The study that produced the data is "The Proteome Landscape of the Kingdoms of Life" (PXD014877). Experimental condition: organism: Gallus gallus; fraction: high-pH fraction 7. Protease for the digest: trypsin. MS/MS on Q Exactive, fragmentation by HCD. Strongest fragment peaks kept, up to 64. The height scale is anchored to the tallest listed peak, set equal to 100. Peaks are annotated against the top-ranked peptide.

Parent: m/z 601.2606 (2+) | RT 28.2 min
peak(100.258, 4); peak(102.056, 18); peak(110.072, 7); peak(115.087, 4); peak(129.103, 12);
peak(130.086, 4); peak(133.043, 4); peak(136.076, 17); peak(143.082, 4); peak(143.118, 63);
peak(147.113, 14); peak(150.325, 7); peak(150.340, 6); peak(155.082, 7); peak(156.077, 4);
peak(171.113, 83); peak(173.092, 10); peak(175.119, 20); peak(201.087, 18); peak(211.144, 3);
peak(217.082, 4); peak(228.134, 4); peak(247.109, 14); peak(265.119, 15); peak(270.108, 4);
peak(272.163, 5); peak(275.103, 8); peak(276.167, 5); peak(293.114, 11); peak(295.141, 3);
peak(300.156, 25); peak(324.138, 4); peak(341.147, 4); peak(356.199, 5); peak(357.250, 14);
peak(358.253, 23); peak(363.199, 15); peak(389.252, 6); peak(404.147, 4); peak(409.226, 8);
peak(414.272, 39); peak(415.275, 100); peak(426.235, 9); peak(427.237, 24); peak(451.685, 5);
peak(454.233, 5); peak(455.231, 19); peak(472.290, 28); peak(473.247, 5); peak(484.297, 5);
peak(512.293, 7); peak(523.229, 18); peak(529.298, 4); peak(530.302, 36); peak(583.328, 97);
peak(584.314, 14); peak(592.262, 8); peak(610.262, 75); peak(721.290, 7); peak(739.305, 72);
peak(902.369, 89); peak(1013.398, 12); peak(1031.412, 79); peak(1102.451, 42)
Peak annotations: 175.119 -> y1 | 276.167 -> y2 | 363.199 -> y3 | 523.229 -> y4 | 610.262 -> y5 | 739.305 -> y6 | 902.369 -> y7 | 451.685 -> y7^2+ | 1031.412 -> y8 | 1102.451 -> y9 | 171.113 -> b2 | 300.156 -> b3 | 592.262 -> b5 | 721.290 -> y6-H2O | 1013.398 -> y8-H2O | 143.118 -> a2 | 272.163 -> a3 | 173.092 -> AE-CO internal | 201.087 -> AE internal | 217.082 -> ES internal | 265.119 -> EY-CO internal | 275.103 -> EY-H2O internal | 293.114 -> EY internal | 102.056 -> immonium E | 133.043 -> immonium C(cam) | 136.076 -> immonium Y
Match: VAEYESC[Carbamidomethyl]STR
Probability correct: 99%
Calculated monoisotopic mass: 1200.5081 Da
Precursor mass error: -1.2 ppm
Explained intensity: 56%
Cleavages seen: 9 of 9
Protein's organism: Gallus gallus
Neutral mass: 1200.507 Da